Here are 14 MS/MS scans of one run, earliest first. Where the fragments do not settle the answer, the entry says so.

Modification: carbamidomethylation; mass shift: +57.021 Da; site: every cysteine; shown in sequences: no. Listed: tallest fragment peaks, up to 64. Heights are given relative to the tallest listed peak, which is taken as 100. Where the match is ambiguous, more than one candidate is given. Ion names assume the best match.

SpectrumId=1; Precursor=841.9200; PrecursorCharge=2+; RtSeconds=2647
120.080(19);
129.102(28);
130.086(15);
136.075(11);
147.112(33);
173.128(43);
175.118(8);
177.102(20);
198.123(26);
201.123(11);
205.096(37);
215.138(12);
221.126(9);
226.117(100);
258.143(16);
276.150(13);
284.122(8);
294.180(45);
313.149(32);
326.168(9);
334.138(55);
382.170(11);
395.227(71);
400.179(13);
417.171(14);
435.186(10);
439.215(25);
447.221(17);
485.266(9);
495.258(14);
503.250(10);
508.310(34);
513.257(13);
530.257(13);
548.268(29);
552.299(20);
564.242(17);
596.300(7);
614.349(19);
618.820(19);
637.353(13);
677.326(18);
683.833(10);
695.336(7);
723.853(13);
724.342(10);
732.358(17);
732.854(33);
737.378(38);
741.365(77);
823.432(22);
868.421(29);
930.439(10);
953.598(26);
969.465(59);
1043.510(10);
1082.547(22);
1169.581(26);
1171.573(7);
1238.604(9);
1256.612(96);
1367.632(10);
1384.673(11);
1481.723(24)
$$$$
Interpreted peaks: y1 at 147.112; y3 at 439.215; y4 at 552.299; y6 at 737.378; y7 at 868.421; y8 at 969.465; y9 at 1082.547; y10 at 1169.581; y11 at 1256.612; y12 at 1384.673; y13 at 1481.723; y13++ at 741.365; b2 at 201.123; y1-H2O at 129.102; y1-NH3 at 130.086; y2-H2O at 258.143; y11-H2O at 1238.604; y12-NH3 at 1367.632; y12-H2O++ at 683.833; y13-H2O++ at 732.358; y13-NH3++ at 732.854; b5-H2O at 495.258; a2 at 173.128; int PQ-CO at 198.123; int LT at 215.138; int PQ at 226.117; int PQS at 313.149; int PQSS at 400.179; imm(Y) at 136.075
First choice: TVPQSSLTMGQLYEK picked at isotope +1 (confidence 0.90)
Chemical formula: C73H120N18O25S
Monoisotopic mass: 1680.8393 Da

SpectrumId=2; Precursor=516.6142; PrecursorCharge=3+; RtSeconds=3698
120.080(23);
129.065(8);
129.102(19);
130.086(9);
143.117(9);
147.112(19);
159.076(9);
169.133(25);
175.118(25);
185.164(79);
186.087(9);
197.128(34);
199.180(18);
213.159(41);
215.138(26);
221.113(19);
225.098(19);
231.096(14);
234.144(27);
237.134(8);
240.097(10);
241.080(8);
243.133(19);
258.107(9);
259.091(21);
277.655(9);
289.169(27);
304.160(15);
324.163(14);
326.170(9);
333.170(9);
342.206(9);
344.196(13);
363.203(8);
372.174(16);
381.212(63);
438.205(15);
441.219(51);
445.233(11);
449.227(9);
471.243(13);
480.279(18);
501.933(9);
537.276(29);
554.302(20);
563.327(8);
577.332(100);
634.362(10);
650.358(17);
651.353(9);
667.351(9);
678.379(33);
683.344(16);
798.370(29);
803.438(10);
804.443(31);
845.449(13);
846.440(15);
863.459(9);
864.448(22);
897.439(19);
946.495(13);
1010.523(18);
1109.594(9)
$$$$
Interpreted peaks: y1 at 147.112; y2 at 234.144; y3 at 381.212; y4 at 480.279; y5 at 577.332; y5++ at 289.169; y6 at 678.379; y8 at 863.459; b2 at 213.159; b4 at 471.243; y1-H2O at 129.102; y1-NH3 at 130.086; y3-H2O at 363.203; y8-H2O at 845.449; y8-NH3 at 846.440; y9-H2O at 946.495; a2 at 185.164; int TG at 159.076; int PV-CO at 169.133; int GQ at 186.087; int PV at 197.128; int LT at 215.138; int EQ(deam)-CO at 231.096; int EQ(deam)-H2O at 241.080; int LE at 243.133; int EQ(deam) at 259.091; int PVF at 344.196; int LEQ(deam) at 372.174; imm(F) at 120.080
First choice: VLEQ(deam)LTGQTPVFSK (confidence 0.98)
Chemical formula: C70H114N16O23
Monoisotopic mass: 1546.8243 Da

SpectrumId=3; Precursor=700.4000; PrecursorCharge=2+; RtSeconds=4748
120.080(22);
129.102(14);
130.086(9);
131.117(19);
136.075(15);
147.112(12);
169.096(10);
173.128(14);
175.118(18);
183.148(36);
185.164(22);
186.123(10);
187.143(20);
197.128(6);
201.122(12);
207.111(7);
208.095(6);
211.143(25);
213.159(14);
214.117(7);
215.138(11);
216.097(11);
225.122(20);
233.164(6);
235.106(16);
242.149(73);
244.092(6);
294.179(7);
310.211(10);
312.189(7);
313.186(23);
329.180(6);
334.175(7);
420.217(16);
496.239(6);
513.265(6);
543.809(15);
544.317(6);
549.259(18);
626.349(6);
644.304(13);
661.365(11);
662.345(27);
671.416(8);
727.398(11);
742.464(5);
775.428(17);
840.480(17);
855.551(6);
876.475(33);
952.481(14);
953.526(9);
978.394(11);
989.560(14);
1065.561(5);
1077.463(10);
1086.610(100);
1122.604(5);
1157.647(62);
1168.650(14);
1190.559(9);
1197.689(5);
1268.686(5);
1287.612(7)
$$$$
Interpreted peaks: y1 at 175.118; y4 at 420.217; y5 at 549.259; y6 at 662.345; y7 at 775.428; y8 at 876.475; y9 at 989.560; y10 at 1086.610; y10++ at 543.809; y11 at 1157.647; b2 at 242.149; b3 at 313.186; y12-NH3 at 1268.686; b2-NH3 at 225.122; int AP at 169.096; int PL-CO at 183.148; int LT-CO at 187.143; int LT-H2O at 197.128; int PL at 211.143; int LT at 215.138; int PLT-H2O at 294.179; int PLT at 312.189
First choice: LQAPLTLLESSAR picked at isotope +1 (confidence 0.90)
Chemical formula: C61H107N17O20
Monoisotopic mass: 1397.7878 Da

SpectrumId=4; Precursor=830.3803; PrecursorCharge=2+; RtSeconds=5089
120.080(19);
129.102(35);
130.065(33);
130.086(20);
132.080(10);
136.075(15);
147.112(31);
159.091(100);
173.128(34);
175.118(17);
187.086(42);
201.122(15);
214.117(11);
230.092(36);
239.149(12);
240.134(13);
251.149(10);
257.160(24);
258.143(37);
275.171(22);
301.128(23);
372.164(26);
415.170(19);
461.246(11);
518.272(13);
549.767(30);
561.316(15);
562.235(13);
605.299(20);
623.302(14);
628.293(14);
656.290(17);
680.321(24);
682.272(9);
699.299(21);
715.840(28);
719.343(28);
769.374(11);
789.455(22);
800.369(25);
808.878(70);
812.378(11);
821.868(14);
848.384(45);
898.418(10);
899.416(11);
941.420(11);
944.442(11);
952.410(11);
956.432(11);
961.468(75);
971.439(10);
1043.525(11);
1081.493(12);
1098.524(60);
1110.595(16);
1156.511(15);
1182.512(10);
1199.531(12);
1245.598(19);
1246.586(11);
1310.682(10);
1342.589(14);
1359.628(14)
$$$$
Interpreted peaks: y1 at 147.112; y2 at 275.171; y3 at 461.246; y4 at 518.272; y5 at 605.299; y6 at 719.343; y7 at 848.384; y8 at 961.468; y9 at 1098.524; y9++ at 549.767; y10 at 1245.598; y10++ at 623.302; y11 at 1359.628; y11++ at 680.321; y12++ at 715.840; b1 at 230.092; b2 at 301.128; b3 at 415.170; b4 at 562.235; b5 at 699.299; b6 at 812.378; b7 at 941.420; b10 at 1199.531; y1-H2O at 129.102; y1-NH3 at 130.086; y2-H2O at 257.160; y2-NH3 at 258.143; y8-NH3 at 944.442; y9-NH3 at 1081.493; b5-NH3 at 682.272; parent-NH3++ at 821.868; int HL at 251.149; int GWQ at 372.164; imm(F) at 120.080; imm(W) at 159.091
First choice: (carb)-WANFHLENSGWQK (confidence 0.99)
Chemical formula: C76H102N22O21
Monoisotopic mass: 1658.7590 Da

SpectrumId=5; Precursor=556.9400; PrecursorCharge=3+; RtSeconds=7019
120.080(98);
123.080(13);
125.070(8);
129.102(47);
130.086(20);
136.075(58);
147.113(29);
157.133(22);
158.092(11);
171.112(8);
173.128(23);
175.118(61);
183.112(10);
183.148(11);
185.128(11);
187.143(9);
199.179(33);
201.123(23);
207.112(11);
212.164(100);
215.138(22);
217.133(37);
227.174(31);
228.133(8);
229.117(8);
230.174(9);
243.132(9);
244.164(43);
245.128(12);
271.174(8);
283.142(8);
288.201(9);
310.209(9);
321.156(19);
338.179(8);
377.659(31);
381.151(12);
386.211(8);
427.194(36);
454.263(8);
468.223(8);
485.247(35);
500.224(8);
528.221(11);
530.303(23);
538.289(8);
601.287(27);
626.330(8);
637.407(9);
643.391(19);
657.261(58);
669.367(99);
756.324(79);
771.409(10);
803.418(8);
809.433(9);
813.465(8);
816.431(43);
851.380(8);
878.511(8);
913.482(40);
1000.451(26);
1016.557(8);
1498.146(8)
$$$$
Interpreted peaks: y1 at 175.118; y2 at 338.179; y3 at 485.247; y3++ at 243.132; y5 at 669.367; y6 at 816.431; y7 at 913.482; b3 at 381.151; b4 at 528.221; b5 at 657.261; b6 at 756.324; b7++ at 427.194; b8 at 1000.451; y1-NH3 at 158.092; y2-NH3 at 321.156; y3-NH3 at 468.223; a4 at 500.224; int IA-CO at 157.133; int IA at 185.128; int EV-CO at 201.123; int PF-CO at 217.133; int EV at 229.117; int PF at 245.128; imm(F) at 120.080; imm(Y) at 136.075
First choice: N(deam)QHFEVPFIAFYR (confidence 0.55); alternatively NQ(deam)HFEVPFIAFYR (confidence 0.40)
The site of the modification is ambiguous.

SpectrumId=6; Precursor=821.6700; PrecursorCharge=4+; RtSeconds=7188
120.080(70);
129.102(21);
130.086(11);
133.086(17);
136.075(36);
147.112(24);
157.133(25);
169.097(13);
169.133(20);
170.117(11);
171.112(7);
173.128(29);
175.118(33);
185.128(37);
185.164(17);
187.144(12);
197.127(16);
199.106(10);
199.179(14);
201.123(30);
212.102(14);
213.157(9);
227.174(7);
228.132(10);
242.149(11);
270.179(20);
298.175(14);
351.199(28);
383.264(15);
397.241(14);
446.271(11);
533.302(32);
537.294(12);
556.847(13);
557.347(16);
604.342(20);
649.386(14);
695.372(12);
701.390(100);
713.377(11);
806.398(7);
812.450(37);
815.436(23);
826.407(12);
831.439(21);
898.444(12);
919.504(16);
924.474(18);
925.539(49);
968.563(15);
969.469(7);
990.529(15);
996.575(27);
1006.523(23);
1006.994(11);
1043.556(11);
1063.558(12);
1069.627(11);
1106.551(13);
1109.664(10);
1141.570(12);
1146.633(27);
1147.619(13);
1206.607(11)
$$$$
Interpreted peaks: y1 at 175.118; y4 at 446.271; y5 at 533.302; y6 at 604.342; y7 at 701.390; y7++ at 351.199; y8 at 815.436; y10 at 1043.556; y11 at 1206.607; b2 at 199.106; b3 at 298.175; b4 at 397.241; b8 at 713.377; b10 at 924.474; b6-H2O at 537.294; b8-H2O at 695.372; a2 at 171.112; a3 at 270.179; int LA-CO at 157.133; int PA at 169.097; int PV-CO at 169.133; int VT-CO at 173.128; int LA at 185.128; int PV at 197.127; int VT at 201.123; int PN at 212.102; int LN at 228.132; int LQ at 242.149; imm(F) at 120.080; imm(Y) at 136.075
First choice: TPVVTGTGPNFSLGELQGHLAYDLNPASTGLR picked at isotope +1 (confidence 0.85)
Chemical formula: C145H228N40O47
Monoisotopic mass: 3281.6681 Da

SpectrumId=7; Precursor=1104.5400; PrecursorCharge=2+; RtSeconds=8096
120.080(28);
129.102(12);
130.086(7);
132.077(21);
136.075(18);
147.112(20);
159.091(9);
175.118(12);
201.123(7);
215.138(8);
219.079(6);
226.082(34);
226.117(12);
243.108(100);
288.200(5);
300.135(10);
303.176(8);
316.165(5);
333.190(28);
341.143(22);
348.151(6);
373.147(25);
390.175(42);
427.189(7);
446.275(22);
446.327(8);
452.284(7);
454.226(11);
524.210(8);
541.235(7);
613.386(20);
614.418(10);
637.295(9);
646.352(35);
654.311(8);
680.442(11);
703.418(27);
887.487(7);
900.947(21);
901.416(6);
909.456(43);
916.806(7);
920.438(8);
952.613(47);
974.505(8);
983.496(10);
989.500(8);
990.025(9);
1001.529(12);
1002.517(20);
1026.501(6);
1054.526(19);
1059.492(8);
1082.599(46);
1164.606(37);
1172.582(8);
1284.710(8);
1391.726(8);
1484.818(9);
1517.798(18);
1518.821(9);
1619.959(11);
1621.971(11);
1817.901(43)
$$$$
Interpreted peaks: y1 at 147.112; y2 at 333.190; y3 at 446.275; y5 at 646.352; y7 at 887.487; y8 at 1001.529; y9 at 1164.606; y11 at 1391.726; y16 at 1817.901; y16++ at 909.456; b2 at 243.108; b3 at 390.175; y1-H2O at 129.102; y1-NH3 at 130.086; y2-NH3 at 316.165; y16-NH3++ at 900.947; b2-NH3 at 226.082; b3-NH3 at 373.147; b5-NH3 at 541.235; int PAG at 226.117; int PAGSN at 427.189; imm(F) at 120.080; imm(Y) at 136.075; imm(W) at 159.091
First choice: NQFPAGSNNIYNQIAELWK picked at isotope +1 (confidence 0.90)
Chemical formula: C100H147N27O30
Monoisotopic mass: 2206.0807 Da

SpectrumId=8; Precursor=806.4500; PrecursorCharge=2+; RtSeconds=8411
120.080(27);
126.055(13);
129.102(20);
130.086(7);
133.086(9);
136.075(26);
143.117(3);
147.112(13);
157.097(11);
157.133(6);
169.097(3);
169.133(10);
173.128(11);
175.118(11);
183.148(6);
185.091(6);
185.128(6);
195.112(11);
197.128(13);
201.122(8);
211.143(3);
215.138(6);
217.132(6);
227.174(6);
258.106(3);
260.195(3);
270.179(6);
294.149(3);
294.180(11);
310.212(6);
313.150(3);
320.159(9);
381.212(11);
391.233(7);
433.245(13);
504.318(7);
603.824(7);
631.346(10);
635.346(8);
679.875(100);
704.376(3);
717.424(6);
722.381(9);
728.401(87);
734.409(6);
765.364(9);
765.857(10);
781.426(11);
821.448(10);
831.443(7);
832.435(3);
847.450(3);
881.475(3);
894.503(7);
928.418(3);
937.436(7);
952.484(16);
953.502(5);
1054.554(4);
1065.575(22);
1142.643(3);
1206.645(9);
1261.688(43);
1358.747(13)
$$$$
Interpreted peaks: y1 at 147.112; y2 at 294.180; y3 at 381.212; y6 at 722.381; y7 at 821.448; y8 at 952.484; y9 at 1065.575; y11 at 1261.688; y11++ at 631.346; y12 at 1358.747; y12++ at 679.875; y13++ at 728.401; b1 at 157.097; y1-NH3 at 130.086; y6-H2O at 704.376; a1 at 129.102; int PV-CO at 169.133; int PP at 195.112; int PV at 197.128; int PVI at 310.212; int PPPV at 391.233; int PPPVI at 504.318; imm(F) at 120.080
First choice: (carb)-IPPPVIMVQNVSFK (confidence 0.99)
Chemical formula: C75H122N18O19S
Monoisotopic mass: 1610.8854 Da

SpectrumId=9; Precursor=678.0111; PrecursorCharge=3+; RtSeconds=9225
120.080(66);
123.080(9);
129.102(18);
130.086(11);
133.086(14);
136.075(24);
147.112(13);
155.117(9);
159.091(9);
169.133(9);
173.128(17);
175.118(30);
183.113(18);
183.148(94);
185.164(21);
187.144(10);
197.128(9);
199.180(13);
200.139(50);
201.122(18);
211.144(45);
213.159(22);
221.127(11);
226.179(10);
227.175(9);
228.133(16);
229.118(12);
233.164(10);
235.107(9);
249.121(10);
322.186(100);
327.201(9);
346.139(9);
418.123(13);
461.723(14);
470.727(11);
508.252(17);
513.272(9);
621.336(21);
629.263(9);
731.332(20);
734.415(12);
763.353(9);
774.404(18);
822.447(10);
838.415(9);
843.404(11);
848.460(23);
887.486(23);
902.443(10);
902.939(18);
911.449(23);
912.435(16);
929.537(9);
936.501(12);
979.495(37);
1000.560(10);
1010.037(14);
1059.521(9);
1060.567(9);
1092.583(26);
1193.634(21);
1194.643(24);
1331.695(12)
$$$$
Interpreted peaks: y1 at 175.118; y2 at 322.186; y4 at 508.252; y5 at 621.336; y6 at 734.415; y7 at 848.460; y8 at 979.495; y9 at 1092.583; y10 at 1193.634; y16++ at 911.449; b2 at 211.144; b9++ at 470.727; y16-H2O++ at 902.443; y16-NH3++ at 902.939; b9-H2O++ at 461.723; a2 at 183.148; int LL-CO at 199.180; int NL-CO at 200.139; int LL at 227.175; int NL at 228.133; imm(F) at 120.080; y10 13C at 1194.643
First choice: PLFGETGHTIMNLLADFR (confidence 0.99)
Chemical formula: C92H142N24O26S
Monoisotopic mass: 2031.0248 Da

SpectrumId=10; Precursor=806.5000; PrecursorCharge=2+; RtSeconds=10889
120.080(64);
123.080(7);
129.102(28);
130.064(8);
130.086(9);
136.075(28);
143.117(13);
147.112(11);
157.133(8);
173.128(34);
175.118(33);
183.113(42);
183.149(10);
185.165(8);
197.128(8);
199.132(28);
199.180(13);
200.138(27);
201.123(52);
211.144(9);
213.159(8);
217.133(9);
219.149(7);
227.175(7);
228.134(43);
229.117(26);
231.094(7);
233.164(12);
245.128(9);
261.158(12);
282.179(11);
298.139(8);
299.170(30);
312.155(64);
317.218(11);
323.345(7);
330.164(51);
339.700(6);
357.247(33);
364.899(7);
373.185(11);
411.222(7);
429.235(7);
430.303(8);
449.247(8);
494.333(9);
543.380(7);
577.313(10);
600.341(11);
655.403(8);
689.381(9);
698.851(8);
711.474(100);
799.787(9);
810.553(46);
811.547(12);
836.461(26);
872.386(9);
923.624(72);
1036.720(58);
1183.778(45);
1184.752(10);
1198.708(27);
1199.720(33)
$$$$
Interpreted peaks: y1 at 147.112; y3 at 317.218; y4 at 430.303; y5 at 543.380; y7 at 711.474; y8 at 810.553; y9 at 923.624; y10 at 1036.720; y11 at 1183.778; b2 at 201.123; b3 at 330.164; b4 at 429.235; b6 at 689.381; y1-H2O at 129.102; y1-NH3 at 130.086; b2-H2O at 183.113; b3-H2O at 312.155; b4-H2O at 411.222; a2 at 173.128; int LV-CO at 185.165; int VP at 197.128; int IL-CO at 199.180; int LV at 213.159; int IL at 227.175; int EV at 229.117; int FI-CO at 233.164; int FI at 261.158; int PAL at 282.179; imm(F) at 120.080
First choice: VTEVFILVPALLGLK (confidence 0.90)
Chemical formula: C79H134N16O19
Monoisotopic mass: 1611.0011 Da

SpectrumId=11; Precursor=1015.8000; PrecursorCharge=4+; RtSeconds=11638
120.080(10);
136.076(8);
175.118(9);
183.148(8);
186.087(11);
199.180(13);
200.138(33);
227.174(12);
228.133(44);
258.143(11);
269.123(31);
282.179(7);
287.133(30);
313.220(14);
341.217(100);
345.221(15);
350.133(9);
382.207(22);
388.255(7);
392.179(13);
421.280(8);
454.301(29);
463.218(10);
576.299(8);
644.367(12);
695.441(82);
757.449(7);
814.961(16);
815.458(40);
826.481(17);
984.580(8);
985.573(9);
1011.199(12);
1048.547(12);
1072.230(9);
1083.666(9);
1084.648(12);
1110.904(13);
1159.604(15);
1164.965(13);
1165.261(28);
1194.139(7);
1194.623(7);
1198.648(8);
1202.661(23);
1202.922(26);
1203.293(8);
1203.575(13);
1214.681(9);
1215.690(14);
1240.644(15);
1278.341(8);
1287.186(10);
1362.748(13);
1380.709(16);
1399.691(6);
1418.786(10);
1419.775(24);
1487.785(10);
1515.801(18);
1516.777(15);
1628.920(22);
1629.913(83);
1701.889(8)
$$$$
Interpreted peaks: y3 at 388.255; y6 at 695.441; y7 at 826.481; y10 at 1198.648; y20++ at 1194.139; y22++ at 1287.186; y27++ at 1515.801; y28+++ at 1048.547; y29+++ at 1072.230; b2 at 228.133; b3 at 341.217; b4 at 454.301; y2-NH3 at 258.143; a2 at 200.138; a3 at 313.220; int YDA at 350.133; int LYD at 392.179; int PPLI at 421.280; int LYDA at 463.218; imm(Y) at 136.076
First choice: NLLILYDAIGTLADSVGHHLNKPEYIQMLMPPLIQK picked at isotope +1 (confidence 0.85)
Chemical formula: C186H300N46O51S2
Monoisotopic mass: 4058.1737 Da
Further peaks fit a co-eluting peptide: GQTLPLGFMVNLLALDGLR, charge 2, m/z 1014.56; its peaks: y1 at 175.118; b2 at 186.087; b3 at 287.133; y3 at 345.221; y6 at 644.367; y7 at 757.449; y9 at 984.580; y11 at 1214.681; y13 at 1418.786; y15 at 1628.920

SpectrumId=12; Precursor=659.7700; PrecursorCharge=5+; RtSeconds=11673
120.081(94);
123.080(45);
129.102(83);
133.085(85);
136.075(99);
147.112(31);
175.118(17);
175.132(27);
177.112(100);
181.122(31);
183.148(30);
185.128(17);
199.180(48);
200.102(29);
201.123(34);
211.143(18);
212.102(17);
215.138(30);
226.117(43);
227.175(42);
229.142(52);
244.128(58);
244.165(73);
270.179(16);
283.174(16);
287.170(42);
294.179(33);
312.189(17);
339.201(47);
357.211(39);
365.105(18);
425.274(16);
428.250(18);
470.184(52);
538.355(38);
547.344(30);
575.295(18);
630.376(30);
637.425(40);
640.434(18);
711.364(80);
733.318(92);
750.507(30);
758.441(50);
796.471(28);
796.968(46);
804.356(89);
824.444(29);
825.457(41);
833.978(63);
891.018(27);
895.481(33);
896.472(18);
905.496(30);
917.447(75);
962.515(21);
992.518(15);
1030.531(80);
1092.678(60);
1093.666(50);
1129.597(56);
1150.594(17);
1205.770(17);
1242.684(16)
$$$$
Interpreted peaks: y1 at 147.112; y3++ at 200.102; y6 at 733.318; y7 at 804.356; y8 at 917.447; y9 at 1030.531; y10 at 1129.597; y11 at 1242.684; y15++ at 833.978; b6 at 711.364; b7 at 824.444; b8 at 895.481; y1-H2O at 129.102; y2-H2O at 244.128; y15-NH3++ at 825.457; b11-H2O++ at 575.295; int PLT-H2O at 294.179; int PLT at 312.189; int LPLT at 425.274; int PEQD at 470.184; int PLTLL at 538.355; int PLTLLV at 637.425; imm(Y) at 136.075
First choice: KLPEQDIAQGSYIALPLTLLVLLAGYNHDK picked at isotope +1 (confidence 0.90)
Chemical formula: C152H245N37O44
Monoisotopic mass: 3292.8071 Da

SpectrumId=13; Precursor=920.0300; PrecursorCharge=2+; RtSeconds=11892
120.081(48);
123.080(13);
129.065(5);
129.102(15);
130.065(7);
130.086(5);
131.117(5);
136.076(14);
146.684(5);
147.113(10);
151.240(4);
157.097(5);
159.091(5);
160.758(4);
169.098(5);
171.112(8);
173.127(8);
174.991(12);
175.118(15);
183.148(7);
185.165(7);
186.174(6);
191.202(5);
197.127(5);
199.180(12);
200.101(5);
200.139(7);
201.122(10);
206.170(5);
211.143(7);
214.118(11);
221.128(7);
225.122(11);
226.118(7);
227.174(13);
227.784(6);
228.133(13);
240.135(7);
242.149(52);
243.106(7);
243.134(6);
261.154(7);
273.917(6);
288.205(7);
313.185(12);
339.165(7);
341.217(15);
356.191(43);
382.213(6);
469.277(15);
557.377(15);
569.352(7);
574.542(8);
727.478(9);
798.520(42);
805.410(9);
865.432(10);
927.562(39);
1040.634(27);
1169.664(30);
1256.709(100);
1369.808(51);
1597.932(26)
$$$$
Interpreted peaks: y1 at 175.118; y2 at 288.205; y5 at 557.377; y7 at 727.478; y8 at 798.520; y9 at 927.562; y10 at 1040.634; y12 at 1256.709; y13 at 1369.808; b2 at 242.149; b3 at 356.191; b4 at 469.277; b2-NH3 at 225.122; b3-NH3 at 339.165; int AG at 129.065; int GL at 171.112; int LS-CO at 173.127; int LL-CO at 199.180; int NL-CO at 200.139; int LS at 201.122; int LL at 227.174; int NL at 228.133; int QN at 243.106; int EL at 243.134; int NLL at 341.217
First choice: LQNLLSELEAGLGIVLR picked at isotope +1 (confidence 0.90)
Chemical formula: C82H144N22O25
Monoisotopic mass: 1837.0673 Da

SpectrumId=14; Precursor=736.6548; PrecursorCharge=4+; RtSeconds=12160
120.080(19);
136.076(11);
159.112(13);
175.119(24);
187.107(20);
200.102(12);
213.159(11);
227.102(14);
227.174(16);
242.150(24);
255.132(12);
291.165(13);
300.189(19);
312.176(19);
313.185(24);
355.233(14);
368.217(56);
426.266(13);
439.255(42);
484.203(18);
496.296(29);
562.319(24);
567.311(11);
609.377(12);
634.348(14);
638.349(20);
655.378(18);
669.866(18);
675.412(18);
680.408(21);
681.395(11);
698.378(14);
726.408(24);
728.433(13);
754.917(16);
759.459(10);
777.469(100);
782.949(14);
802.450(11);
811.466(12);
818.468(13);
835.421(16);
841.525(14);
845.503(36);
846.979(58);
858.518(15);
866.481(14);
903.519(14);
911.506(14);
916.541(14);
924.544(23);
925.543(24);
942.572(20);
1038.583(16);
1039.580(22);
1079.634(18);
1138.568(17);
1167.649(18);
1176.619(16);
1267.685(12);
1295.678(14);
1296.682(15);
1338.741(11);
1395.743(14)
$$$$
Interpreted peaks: y1 at 175.119; y6 at 728.433; y7 at 841.525; y8 at 942.572; y9 at 1079.634; y11 at 1267.685; y11++ at 634.348; y12 at 1338.741; y12++ at 669.866; y13++ at 726.408; y14++ at 782.949; y15++ at 818.468; y16++ at 846.979; y17++ at 903.519; b7 at 655.378; b11 at 1138.568; y8-NH3 at 925.543; b7-NH3 at 638.349; int LGA at 242.150; int QAL at 313.185; int LLQ at 355.233; int PEEQ at 484.203
First choice: LGVSANLPEEQLGALLAGMHTLLQQALR (confidence 0.90)
Chemical formula: C129H219N37O39S
Monoisotopic mass: 2942.6012 Da

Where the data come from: This one is from Homo sapiens. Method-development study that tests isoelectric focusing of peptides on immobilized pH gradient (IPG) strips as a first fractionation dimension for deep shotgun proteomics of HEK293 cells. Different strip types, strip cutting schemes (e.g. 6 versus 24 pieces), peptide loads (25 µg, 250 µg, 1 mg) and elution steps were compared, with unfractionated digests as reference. Sample details: run type: fraction series; strain: HEK293; material: cells; dose: 1 mg peptide; fraction: 03. The protein sample was treated with trypsin for digestion. The peptide ions were fragmented by HCD.